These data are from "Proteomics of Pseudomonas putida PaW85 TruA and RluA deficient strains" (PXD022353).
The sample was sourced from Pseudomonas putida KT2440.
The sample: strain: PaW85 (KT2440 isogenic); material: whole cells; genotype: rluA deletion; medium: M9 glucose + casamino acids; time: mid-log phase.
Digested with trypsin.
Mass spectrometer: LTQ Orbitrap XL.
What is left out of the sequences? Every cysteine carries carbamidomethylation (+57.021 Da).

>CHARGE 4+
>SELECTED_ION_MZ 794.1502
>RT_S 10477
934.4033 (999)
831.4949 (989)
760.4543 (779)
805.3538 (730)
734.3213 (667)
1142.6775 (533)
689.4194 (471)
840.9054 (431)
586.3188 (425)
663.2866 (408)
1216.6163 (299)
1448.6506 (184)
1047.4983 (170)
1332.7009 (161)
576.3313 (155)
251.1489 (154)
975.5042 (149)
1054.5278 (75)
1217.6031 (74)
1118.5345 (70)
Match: AKASDLPEQFSCNPQQTEPTIAALQTSLK
Estimated confidence: 90%
Other contenders: none
Modifications: only the fixed ones; Molecular formula: C136H221N37O48S; Monoisotopic mass: 3172.5710 Da; Observed mass: 3172.572 Da; Order taken from the database: A1-L6, P7-N13, P14-E18, P19-I21, Q25-K29
Ions assigned: y5+ (576.3313), b6+ (586.3188), y6+ (689.4194), y7+ (760.4543), y8+ (831.4949), y11+ (1142.6775), b13+ (1448.6506)